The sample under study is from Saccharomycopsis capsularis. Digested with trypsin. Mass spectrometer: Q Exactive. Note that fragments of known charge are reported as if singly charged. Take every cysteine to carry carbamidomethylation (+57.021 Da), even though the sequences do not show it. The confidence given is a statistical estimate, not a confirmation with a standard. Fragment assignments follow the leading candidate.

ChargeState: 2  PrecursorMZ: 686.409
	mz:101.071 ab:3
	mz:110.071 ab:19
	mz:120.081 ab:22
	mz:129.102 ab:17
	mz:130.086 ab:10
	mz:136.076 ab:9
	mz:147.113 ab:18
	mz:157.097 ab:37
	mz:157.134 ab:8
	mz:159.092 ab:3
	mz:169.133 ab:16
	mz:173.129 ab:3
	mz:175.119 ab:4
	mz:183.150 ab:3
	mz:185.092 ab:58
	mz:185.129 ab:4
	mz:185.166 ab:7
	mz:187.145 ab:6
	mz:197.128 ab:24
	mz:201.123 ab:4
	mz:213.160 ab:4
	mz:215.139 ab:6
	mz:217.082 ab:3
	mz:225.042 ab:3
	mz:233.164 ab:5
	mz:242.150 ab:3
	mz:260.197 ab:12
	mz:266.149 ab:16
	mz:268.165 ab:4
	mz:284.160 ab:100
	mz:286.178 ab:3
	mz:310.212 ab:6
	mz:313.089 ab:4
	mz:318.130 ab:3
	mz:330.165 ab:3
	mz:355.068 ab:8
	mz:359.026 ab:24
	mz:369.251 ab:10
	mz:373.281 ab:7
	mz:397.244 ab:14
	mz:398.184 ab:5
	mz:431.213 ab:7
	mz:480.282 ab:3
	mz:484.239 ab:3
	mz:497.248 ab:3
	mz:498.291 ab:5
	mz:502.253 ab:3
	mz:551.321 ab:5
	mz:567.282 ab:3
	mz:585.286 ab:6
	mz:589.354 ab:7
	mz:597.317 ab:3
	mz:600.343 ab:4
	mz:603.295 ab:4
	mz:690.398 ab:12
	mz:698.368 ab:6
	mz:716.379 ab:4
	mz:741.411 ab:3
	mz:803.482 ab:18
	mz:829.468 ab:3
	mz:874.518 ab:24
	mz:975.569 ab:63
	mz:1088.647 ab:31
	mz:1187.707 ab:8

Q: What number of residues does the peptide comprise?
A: A total of 13 residues.

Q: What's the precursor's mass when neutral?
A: From (m/z − 1.00728) × 2 we get 1370.803 Da.

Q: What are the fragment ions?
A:
- 147.113: y1 +K
- 260.197: y2 +L
- 373.281: y3 +I
- 589.354: y5 +SE
- 690.398: y6 +T
- 803.482: y7 +L
- 874.518: y8 +A
- 975.569: y9 +T
- 1088.647: y10 +I
- 1187.707: y11 +V
- 185.092: b2 +SP
- 284.160: b3 +V
- 397.244: b4 +I
- 498.291: b5 +T
- 129.102: y1-H2O
- 130.086: y1-NH3
- 266.149: b3-H2O
- 480.282: b5-H2O
- 551.321: b6-H2O
- 157.097: a2
- 369.251: a4
- 157.134: internal AL-CO
- 169.133: internal PV-CO
- 185.129: internal AL
- 185.166: internal VI-CO
- 187.145: internal IT-CO
- 197.128: internal PV
- 213.160: internal VI
- 215.139: internal IT
- 217.082: internal SE
- 310.212: internal PVI
- 318.130: internal TSE
- 330.165: internal SEI
- 431.213: internal LTSE

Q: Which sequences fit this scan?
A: {"SPVITALTSEILK": "99%"}